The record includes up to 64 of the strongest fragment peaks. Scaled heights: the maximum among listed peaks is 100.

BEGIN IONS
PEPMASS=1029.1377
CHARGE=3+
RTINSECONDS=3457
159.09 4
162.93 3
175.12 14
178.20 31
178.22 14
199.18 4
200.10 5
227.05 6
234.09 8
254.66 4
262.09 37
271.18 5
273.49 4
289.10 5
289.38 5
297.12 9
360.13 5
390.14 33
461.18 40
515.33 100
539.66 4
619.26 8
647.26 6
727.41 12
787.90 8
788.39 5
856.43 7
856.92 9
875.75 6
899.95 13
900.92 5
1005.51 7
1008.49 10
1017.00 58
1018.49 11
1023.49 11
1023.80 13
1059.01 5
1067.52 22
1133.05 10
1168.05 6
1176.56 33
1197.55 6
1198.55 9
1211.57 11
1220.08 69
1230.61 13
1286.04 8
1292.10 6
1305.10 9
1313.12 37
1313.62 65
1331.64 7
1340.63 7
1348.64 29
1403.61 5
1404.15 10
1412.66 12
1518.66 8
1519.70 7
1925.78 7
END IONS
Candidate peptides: {"TC[Carbamidomethyl]QAWSSMTPHSHSRTPENYPN[Deamidated]GGLIR": "confident, 99%"}
PTMs: carbamidomethylation on C2 and deamidation on N22 | Elemental formula: C130H197N41O43S2 | Calculated mass: 3084.3930 Da | Precursor error: -0.6 ppm | Explained intensity: 75% | Backbone bonds with an ion: 15 of 26 | Measured neutral mass: 3084.391 Da | Order taken from the database: T1-C2, P10-H11, S14-T16, P17-Y20, P21-N22, G23-I26
What each peak is:
| m/z | ion |
|---|---|
| 175.12 | y1 |
| 515.33 | y5 |
| 727.41 | y7 |
| 1230.61 | y11 |
| 787.90 | y14++ |
| 856.43 | y15++ |
| 899.95 | y16++ |
| 1017.00 | y18++ |
| 1067.52 | y19++ |
| 1133.05 | y20++ |
| 1176.56 | y21++ |
| 1220.08 | y22++ |
| 1313.12 | y23++ |
| 1348.64 | y24++ |
| 1412.66 | y25++ |
| 262.09 | b2 |
| 390.14 | b3 |
| 461.18 | b4 |
| 647.26 | b5 |
| 1286.04 | b22++ |
| 271.18 | y2-NH3 |
| 1008.49 | y18-NH3++ |
| 1059.01 | y19-NH3++ |
| 1168.05 | y21-NH3++ |
| 1211.57 | y22-NH3++ |
| 1404.15 | y25-NH3++ |
| 234.09 | a2 |
| 200.10 | int(QA) |
| 289.10 | int(C[Carbamidomethyl]Q) |
| 360.13 | int(C[Carbamidomethyl]QA) |
| 159.09 | immonium W |
| 1313.62 | y23++ isotope |

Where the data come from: Species sampled: Macaca mulatta. Sample conditions: material: depleted plasma; health: cortical injury of primary motor cortex; time: 14 days after injury (before second infusion). Enzyme: trypsin. Which instrument and fragmentation? Orbitrap Fusion Lumos and HCD.